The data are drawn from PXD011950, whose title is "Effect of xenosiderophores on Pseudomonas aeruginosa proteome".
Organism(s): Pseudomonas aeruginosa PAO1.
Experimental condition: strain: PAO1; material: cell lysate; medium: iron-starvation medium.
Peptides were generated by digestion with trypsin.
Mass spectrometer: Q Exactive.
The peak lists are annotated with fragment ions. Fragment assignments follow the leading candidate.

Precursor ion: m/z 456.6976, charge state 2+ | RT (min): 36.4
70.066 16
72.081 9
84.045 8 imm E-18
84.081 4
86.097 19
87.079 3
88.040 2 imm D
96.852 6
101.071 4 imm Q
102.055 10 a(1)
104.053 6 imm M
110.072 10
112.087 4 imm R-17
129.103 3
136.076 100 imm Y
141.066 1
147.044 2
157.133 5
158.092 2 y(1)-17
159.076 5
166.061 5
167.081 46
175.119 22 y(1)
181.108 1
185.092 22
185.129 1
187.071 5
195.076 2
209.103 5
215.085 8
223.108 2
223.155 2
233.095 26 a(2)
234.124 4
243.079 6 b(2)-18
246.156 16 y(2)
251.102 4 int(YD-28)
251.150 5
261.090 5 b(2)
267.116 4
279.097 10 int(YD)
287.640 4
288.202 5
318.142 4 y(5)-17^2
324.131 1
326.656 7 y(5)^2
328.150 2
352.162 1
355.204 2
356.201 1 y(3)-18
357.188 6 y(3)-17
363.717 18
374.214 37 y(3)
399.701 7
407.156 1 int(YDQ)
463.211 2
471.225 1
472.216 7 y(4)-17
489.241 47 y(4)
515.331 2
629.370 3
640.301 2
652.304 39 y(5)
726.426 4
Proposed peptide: EMYDQAR
ID confidence: 0.99
Could also be: none close
Elemental formula: C37H57N11O14S
Precursor error: -0.1 ppm
Share of listed intensity explained: 60%
Protein match: Transcriptional regulator FleQ (fleQ, G3XCV0)
Residues: 126-132
Species: Pseudomonas aeruginosa
Precursor neutral mass: 911.381 Da
Residues whose order the peaks leave open: E1-M2